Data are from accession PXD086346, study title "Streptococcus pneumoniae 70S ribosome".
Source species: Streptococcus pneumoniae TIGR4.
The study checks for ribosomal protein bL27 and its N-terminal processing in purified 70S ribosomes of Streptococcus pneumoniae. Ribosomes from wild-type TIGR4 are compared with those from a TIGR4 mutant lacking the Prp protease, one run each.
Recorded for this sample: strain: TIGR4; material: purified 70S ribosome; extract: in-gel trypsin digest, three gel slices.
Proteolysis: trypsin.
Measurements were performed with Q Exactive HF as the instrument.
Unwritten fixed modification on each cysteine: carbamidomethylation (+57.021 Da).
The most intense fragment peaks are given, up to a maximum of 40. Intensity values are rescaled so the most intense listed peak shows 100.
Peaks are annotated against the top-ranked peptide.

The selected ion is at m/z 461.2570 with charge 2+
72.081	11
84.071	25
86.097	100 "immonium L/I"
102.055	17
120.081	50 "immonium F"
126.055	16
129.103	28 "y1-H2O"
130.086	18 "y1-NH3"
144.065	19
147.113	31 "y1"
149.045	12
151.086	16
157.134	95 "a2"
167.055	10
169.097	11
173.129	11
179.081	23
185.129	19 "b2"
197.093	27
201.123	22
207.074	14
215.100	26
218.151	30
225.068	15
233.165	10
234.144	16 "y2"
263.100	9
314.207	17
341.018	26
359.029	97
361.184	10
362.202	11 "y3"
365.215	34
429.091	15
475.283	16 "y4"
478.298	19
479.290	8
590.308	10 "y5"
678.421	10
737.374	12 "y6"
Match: ALFDIQSK (99%)
Mass error: +2.9 ppm
Intensity explained: 42%
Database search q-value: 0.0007
Protein: Phosphoenolpyruvate carboxylase (ppc, Q97QX6)
Taxon: Streptococcus pneumoniae